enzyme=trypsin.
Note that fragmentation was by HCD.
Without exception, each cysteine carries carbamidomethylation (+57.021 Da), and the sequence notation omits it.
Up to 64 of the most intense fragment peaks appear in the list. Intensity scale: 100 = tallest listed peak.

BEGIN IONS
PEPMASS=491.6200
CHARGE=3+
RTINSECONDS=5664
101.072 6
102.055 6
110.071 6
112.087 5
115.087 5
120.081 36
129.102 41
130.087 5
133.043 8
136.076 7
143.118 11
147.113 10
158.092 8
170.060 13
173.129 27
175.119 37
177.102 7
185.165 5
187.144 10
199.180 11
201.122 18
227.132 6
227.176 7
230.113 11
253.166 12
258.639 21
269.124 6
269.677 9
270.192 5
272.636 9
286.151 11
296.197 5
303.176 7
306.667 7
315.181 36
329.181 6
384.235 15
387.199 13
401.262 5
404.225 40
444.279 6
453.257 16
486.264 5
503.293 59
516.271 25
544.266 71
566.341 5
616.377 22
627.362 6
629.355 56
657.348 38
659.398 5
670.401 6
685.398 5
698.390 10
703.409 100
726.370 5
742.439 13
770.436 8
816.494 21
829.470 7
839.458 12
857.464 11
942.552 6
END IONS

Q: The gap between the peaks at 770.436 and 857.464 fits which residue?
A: The gap equals 87.028 and corresponds to serine (S), which has a residue mass of 87.032.

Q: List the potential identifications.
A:
1. LRNCIISLVTQR	very strong, 99%

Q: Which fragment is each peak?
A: 101.072: immonium Q, 112.087: immonium R-NH3, 133.043: immonium C(cam), 158.092: y1-NH3, 173.129: int IS-CO, 175.119: y1, 199.180: int II-CO, 201.122: int IS, 227.176: int II, 230.113: int TQ, 253.166: b2-NH3, 270.192: b2, 272.636: b4 2+, 286.151: y2-NH3, 303.176: y2, 329.181: b5 2+, 384.235: b3, 387.199: y3-NH3, 404.225: y3, 486.264: y4-NH3, 503.293: y4, 516.271: a4, 544.266: b4, 616.377: y5, 629.355: a5, 657.348: b5, 685.398: y6-H2O, 703.409: y6, 742.439: a6, 770.436: b6, 816.494: y7, 829.470: a7, 839.458: b7-H2O, 857.464: b7

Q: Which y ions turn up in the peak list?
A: y1, y2, y3, y4, y5, y6 and y7.